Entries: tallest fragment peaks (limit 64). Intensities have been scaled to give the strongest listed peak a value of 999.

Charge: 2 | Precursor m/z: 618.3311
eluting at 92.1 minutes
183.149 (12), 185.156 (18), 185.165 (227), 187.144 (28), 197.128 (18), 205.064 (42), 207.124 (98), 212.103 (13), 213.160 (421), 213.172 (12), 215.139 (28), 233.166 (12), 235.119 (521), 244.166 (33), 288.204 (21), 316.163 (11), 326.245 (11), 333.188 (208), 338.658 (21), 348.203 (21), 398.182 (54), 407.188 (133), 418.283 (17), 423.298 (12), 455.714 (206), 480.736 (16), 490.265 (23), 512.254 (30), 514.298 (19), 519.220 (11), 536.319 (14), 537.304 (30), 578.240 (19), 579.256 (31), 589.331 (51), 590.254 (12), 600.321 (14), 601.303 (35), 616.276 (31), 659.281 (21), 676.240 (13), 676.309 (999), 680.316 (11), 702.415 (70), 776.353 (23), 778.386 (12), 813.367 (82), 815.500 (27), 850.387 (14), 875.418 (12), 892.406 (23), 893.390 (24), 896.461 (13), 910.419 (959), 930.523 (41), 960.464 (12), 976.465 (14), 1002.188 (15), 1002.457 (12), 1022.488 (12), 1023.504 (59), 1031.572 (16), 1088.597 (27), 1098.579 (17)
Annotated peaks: 333.188 y3 +TGR; 579.256 y5 +MD; 676.309 y6 +P; 338.658 y6++; 813.367 y7 +H; 407.188 y7++; 910.419 y8 +P; 455.714 y8++; 1023.504 y9 +I; 512.254 y9++; 213.160 b2 +VL; 326.245 b3 +I; 423.298 b4 +P; 316.163 y3-NH3; 659.281 y6-NH3; 398.182 y7-H2O++; 892.406 y8-H2O; 893.390 y8-NH3; 185.165 a2; 207.124 internal PH-CO; 235.119 internal PH; 348.203 internal IPH; 578.240 internal PHPMD
Candidate sequences:
* VLIPHPMDTGR - very high, 99%
Elemental formula: C54H90N16O15S
Calculated monoisotopic mass: 1234.6492 Da
Precursor error: -1.3 ppm
Bond coverage: 6 of 10
Residues the ladder does not order: V1-L2, M7-D8, T9-R11
Probably co-isolated: ITFVSVDENGR (2+), giving 215.139 b2; 590.254 y5; 776.353 y7; 875.418 y8; 1022.488 y9

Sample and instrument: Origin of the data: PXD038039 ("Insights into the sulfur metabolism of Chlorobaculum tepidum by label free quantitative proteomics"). The sample is from Chlorobaculum tepidum TLS. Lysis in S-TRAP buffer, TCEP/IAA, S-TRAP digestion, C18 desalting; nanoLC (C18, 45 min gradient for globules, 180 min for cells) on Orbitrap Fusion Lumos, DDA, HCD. Proteins were proteolysed with trypsin. Precursors were fragmented using HCD.